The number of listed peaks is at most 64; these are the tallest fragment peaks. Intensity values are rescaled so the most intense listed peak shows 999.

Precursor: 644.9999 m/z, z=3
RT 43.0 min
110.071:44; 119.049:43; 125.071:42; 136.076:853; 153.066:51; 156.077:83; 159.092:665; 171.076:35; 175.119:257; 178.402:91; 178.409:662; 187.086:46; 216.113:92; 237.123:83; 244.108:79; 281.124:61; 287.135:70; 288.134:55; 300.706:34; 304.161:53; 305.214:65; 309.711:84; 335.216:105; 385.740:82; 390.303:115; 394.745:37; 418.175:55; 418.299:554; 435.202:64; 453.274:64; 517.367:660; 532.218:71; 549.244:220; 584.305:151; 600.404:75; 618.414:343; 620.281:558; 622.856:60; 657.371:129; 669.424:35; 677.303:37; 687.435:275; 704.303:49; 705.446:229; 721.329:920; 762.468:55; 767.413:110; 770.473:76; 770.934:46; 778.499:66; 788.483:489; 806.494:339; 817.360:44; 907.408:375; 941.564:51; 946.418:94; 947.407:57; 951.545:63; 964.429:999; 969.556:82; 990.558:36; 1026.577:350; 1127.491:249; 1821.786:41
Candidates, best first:
1. [+304.2071]-IVTSTYGWTANMER - firm, 99%
PTMs: a TMTpro tag on the N-terminus
Calculated mass: 1931.9736 Da
Mass error: +2.2 ppm
Peptide ends: one end was not made by the enzyme
Assigned peaks: imm Y (136.076), imm W (159.092), y1 (175.119), GW-CO internal (216.113), GW internal (244.108), y2-NH3 (287.135), WT internal (288.134), y2 (304.161), cleaved tag (305.214), a1 (390.303), y3-NH3 (418.175), b1 (418.299), y3 (435.202), b2 (517.367), y4-NH3 (532.218), y4 (549.244), b3-H2O (600.404), b3 (618.414), y5 (620.281), b4-H2O (687.435), y6-NH3 (704.303), b4 (705.446), y6 (721.329), a5 (778.499), b5-H2O (788.483), b5 (806.494), y7 (907.408), a6 (941.564), y8-H2O (946.418), y8-NH3 (947.407), b6-H2O (951.545), y8 (964.429), b6 (969.556), b7 (1026.577), y9 (1127.491)

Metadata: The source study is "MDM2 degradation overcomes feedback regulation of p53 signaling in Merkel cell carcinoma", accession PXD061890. The sample was taken from Homo sapiens. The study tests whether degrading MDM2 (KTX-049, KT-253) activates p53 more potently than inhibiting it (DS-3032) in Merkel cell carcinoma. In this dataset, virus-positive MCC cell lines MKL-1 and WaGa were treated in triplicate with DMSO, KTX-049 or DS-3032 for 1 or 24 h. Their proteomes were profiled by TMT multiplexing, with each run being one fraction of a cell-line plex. Proteins were digested with trypsin. The measurements used Orbitrap Fusion Lumos as the mass spectrometer and HCD for fragmentation.